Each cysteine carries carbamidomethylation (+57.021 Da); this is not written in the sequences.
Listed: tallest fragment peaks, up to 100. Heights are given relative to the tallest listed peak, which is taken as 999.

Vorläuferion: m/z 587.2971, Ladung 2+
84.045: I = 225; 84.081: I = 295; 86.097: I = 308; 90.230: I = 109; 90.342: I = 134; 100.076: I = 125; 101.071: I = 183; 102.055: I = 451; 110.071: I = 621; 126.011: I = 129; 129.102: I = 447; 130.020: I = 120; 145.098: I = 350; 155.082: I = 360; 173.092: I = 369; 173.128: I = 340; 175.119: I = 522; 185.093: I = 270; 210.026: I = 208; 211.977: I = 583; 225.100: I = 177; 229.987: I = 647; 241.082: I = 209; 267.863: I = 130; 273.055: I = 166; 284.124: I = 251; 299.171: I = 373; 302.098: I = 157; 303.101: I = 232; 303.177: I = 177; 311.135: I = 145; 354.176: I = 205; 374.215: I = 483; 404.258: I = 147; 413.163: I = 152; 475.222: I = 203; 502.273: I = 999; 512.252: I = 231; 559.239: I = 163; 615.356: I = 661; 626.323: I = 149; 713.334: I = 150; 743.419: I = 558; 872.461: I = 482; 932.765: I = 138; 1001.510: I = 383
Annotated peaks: 175.12 = y(1) +R; 303.18 = y(2) +Q; 374.22 = y(3) +A; 502.27 = y(4) +Q; 615.36 = y(5) +I; 743.42 = y(6) +Q; 872.46 = y(7) +E; 1001.51 = y(8) +E; 173.09 = b(2) +AT; 559.24 = b(5) +EEQ; 155.08 = b(2)-H2O; 284.12 = b(3)-H2O; 413.16 = b(4)-H2O; 145.10 = a(2); 84.05 = E-H2O immonium; 86.10 = L/I immonium; 101.07 = Q immonium; 102.06 = E immonium
First choice: ATEEQIQAQR
Certainty: confident
Other possibilities: nothing close
Elemental formula: C47H80N16O19 | Monoisotopic mass: 1172.5786 Da | Order not shown by the fragments: A1-T2

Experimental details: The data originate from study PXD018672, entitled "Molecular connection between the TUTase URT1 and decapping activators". Derived from Arabidopsis thaliana. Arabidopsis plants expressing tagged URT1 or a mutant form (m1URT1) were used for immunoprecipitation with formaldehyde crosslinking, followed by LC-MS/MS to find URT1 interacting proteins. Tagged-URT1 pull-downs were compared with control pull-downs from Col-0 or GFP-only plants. Digested with trypsin.